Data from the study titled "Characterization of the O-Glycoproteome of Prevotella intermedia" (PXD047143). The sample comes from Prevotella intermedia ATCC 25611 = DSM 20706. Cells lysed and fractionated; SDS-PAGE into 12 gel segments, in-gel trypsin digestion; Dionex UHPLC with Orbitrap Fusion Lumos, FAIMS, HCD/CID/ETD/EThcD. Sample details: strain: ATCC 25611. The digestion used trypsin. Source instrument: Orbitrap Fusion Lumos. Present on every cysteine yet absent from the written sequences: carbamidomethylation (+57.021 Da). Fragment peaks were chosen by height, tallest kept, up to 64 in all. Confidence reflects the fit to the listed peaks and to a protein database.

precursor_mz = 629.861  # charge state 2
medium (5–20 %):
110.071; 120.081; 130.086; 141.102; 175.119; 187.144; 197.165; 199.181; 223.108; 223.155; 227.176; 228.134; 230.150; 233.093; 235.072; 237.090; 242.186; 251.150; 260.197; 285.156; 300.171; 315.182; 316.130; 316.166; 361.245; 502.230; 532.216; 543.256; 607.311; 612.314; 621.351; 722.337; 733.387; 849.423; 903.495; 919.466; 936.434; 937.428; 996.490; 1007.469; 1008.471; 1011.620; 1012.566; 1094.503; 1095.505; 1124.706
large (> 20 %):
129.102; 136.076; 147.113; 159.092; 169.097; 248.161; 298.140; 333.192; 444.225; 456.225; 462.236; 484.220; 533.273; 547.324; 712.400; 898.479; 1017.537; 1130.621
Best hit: KLNGLADWITK
Reliability: very strong
PTMs: none
Chemical formula: C58H95N15O16
Calculated monoisotopic mass: 1257.7081 Da
Explained intensity: 34%
Bond coverage: 8 of 10
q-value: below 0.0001
Source protein: Haloacid dehalogenase (CUB97_09210, A0A2M8MBE9)
Order not shown by the fragments: G4-L5, A6-D7
Peaks accounted for: 129.10 is y1-H2O, 130.09 is y1-NH3, 147.11 is y1, 159.09 is W immonium, 230.15 is y2-H2O, 242.19 is b2, 248.16 is y2, 285.16 is int. LNG, 361.25 is y3, 547.32 is y4, 621.35 is p-NH3^2+, 712.40 is b7, 733.39 is y6, 898.48 is b8, 903.50 is y8, 1017.54 is y9, 1130.62 is y10